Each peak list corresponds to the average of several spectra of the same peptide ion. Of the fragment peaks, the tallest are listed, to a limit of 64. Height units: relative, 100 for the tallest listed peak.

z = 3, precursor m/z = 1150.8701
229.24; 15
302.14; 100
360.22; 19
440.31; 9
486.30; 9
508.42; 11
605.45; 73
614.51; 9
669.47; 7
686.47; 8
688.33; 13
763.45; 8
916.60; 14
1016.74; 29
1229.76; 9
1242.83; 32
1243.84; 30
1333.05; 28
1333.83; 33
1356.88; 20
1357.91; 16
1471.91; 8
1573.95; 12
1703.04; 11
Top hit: DGEVGDDVFDEELEAEETDNPELAVKPVYVK - 0.90
Modified residues: none
Intensity explained: 73%
Fragment matches: 302.14 (b3); 605.45 (y5); 1242.83 (y11); 1243.84 (y11 13C); 1016.74 (y9); 1333.05 (y23++); 1356.88 (y12); 1357.91 (y12 13C); 229.24 (y2-NH3); 688.33 (b7); 508.42 (y4); 440.31 (b5-H2O); 1471.91 (y13)

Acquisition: organism=Zea mays. Fragmentation technique: HCD. Fragment masses are of low resolution, good to about 0.5 m/z.